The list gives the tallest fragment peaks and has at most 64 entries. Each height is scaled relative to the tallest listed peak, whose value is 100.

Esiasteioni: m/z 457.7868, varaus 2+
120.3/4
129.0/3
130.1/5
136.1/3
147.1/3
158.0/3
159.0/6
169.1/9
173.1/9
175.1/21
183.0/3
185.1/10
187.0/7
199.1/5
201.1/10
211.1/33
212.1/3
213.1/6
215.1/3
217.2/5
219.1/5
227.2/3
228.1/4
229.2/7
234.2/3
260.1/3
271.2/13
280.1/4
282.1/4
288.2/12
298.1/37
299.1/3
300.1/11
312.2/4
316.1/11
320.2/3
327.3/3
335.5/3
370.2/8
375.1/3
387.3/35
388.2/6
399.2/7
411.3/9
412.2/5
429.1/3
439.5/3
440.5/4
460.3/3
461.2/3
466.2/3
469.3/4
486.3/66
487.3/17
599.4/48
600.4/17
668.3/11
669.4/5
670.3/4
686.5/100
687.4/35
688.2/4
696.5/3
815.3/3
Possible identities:
1. VSQ[+0.9840]LVVIR (prob. 0.60)
2. VSQ[+0.9840]VLVIR (prob. 0.10)
Neutral mass: 913.559 Da
Peaks accounted for for the first candidate: 159.0: a2, 169.1: b2-H2O, 175.1: y1, 187.0: b2, 271.2: y2-NH3, 288.2: y2 or a3, 298.1: b3-H2O, 300.1: y5++, 316.1: b3, 387.3: y3, 388.2: y3 isotope, 411.3: b4-H2O, 429.1: b4, 469.3: y4-NH3, 486.3: y4, 487.3: y4 isotope, 599.4: y5, 600.4: y5 isotope

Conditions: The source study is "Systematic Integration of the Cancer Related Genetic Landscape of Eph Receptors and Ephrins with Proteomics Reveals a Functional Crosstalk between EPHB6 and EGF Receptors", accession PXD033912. organism=Homo sapiens. Experimental condition: strain: HEK293 Flp-In T-REx; material: cells; extract: streptavidin pulldown (BioID). Note that the instrument was Orbitrap Fusion. Expect fragment mass errors of up to 0.5 m/z.